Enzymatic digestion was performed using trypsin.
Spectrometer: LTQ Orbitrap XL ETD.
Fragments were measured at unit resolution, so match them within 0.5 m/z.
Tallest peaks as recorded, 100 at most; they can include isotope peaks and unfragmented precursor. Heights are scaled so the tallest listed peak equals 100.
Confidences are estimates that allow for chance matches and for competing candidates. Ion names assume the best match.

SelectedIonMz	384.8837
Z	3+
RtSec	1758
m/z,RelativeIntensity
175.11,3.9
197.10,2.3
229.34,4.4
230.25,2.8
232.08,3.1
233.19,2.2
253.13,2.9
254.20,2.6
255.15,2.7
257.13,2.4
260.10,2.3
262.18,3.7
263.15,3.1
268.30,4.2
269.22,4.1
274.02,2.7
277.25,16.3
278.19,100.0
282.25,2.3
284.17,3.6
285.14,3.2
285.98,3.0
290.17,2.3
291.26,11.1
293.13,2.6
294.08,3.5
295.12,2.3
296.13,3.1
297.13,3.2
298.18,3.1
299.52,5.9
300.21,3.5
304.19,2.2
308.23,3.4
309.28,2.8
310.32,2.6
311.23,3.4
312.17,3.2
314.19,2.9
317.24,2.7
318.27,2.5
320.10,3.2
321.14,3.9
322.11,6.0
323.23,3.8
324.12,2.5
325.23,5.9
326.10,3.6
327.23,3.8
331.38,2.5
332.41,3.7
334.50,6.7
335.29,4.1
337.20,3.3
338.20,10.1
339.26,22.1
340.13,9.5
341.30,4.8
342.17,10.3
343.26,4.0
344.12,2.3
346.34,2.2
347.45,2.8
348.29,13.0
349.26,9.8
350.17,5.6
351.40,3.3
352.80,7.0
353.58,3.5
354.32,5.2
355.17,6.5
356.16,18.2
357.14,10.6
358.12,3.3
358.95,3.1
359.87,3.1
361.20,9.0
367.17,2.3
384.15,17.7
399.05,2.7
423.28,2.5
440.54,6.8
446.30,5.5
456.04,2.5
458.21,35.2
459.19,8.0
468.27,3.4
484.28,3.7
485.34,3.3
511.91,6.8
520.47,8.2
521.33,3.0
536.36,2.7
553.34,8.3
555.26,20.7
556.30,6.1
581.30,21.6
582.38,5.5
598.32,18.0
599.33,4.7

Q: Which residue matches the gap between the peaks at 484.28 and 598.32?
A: The gap amounts to 114.04; the matching residue is asparagine (N) at residue mass 114.04.

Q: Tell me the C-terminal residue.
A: R = arginine.

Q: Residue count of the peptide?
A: Length: 10 residues.

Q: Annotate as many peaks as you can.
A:
* 278.19 = y5(2+)
* 458.21 = y4
* 339.26 = b6-H2O(2+)
* 555.26 = y5
* 598.32 = b5
* 348.29 = b6(2+)
* 361.20 = y3
* 520.47 = y9(2+)
* 459.19 = y4+i
* 556.30 = y5+i
* 599.33 = b5+i
* 175.11 = y1
* 484.28 = b4
* 232.08 = y2

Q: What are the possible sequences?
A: LKELNPPEGR (0.99)

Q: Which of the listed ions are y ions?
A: y1, y2, y3, y4, y5 and y9.

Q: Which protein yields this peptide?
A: Retrotransposon hot spot (RHS) protein (TCDM_13059, V5AP89), residues 477 to 486.

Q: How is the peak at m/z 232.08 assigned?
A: Assignment for m/z 232.08: y2, i.e. the last 2 residues (GR), charge 1+.